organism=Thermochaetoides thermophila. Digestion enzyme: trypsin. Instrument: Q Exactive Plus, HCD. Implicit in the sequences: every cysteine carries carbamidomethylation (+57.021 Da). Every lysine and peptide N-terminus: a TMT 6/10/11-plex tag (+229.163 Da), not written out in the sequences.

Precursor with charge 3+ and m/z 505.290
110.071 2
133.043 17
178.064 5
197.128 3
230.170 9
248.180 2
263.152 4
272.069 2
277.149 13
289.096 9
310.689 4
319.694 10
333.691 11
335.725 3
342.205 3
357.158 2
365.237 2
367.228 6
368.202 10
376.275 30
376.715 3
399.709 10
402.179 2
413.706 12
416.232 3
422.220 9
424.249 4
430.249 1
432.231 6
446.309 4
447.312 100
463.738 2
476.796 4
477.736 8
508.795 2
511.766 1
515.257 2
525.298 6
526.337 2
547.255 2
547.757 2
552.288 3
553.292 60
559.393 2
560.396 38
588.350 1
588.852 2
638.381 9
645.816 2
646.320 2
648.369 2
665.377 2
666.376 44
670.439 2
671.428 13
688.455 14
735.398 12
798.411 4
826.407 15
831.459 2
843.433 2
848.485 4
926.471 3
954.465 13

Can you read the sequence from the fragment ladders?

Precursor (3+) at m/z 505.290: neutral mass 1512.848 Da.

y ions, from the C-terminus, starting at water plus a proton (19.018):
y1 376.275: +357.257 = K(+229.16)
y2 447.312: +71.037 = A
y3 560.396: +113.084 = L/I
y4 688.455: +128.059 = Q
y5 848.485: +160.030 = C(+57.02)
Subtract the last y ion from the whole peptide (MH+): 665.37 = residues not identified by this step

b series read N-terminus first; origin at a proton (1.007):
b1 367.228: +366.221 = H with the terminal +229.16
b2 424.249: +57.021 = G
b3 553.292: +129.043 = E
b4 666.376: +113.084 = L/I
b5 826.407: +160.031 = C(+57.02)
b6 954.465: +128.058 = Q
Step from the final b ion to the whole peptide (MH+ - H2O): 541.38 = residues not identified by this step

Calculated mass 1512.849 Da; matched peptide HGEICQIAK. These steps cannot tell L from I.

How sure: 99%
What each peak is: immonium H = 110.071, immonium C(cam) = 133.043, intact tag = 230.170, b(3)++ = 277.149, internal-CQ = 289.096, b(4)++ = 333.691, b(1)+ = 367.228, y(1)+ = 376.275, internal-ICQ = 402.179, b(5)++ = 413.706, y(5)-NH3++ = 416.232, b(2)+ = 424.249, y(2)+ = 447.312, b(6)++ = 477.736, a(3)+ = 525.298, b(3)+ = 553.292, y(3)+ = 560.396, a(4)+ = 638.381, b(4)-H2O+ = 648.369, b(4)+ = 666.376, y(4)-H2O+ = 670.439, y(4)-NH3+ = 671.428, y(4)+ = 688.455, a(5)+ = 798.411, b(5)+ = 826.407, y(5)-NH3+ = 831.459, y(5)+ = 848.485, a(6)+ = 926.471, b(6)+ = 954.465